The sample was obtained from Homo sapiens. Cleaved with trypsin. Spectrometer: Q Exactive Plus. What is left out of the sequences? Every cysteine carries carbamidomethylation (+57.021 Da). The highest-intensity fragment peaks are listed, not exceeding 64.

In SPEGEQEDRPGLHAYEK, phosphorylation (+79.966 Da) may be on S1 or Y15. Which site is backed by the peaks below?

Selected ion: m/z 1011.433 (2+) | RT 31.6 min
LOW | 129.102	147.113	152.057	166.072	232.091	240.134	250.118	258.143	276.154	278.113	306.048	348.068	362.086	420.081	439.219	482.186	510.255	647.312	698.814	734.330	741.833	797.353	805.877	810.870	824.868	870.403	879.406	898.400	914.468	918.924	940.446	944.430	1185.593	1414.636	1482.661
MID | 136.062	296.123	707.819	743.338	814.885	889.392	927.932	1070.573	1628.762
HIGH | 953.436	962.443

Site assignment: S1 (S(ph)PEGEQEDRPGLHAYEK). What is seen for y14++ at 814.885, y16++ at 927.932 and y9 at 1070.573 fits S1 and does not fit Y15.

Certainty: 99%
Interpreted peaks:
129.102: y1-H2O
147.113: y1
258.143: y2-H2O
276.154: y2
296.123: b3-H3PO4
439.219: y3
482.186: b5-H3PO4
510.255: y4
647.312: y5
707.819: b13-H3PO4++
743.338: b14-H3PO4++
805.877: y14-H2O++
814.885: y14++
824.868: b15-H3PO4++
870.403: y15-H2O++
879.406: y15++
889.392: b16-H3PO4++
914.468: y8
918.924: y16-H2O++
927.932: y16++
962.443: parent-H3PO4++
1070.573: y9
1185.593: y10
1414.636: b13-H3PO4
1628.762: y14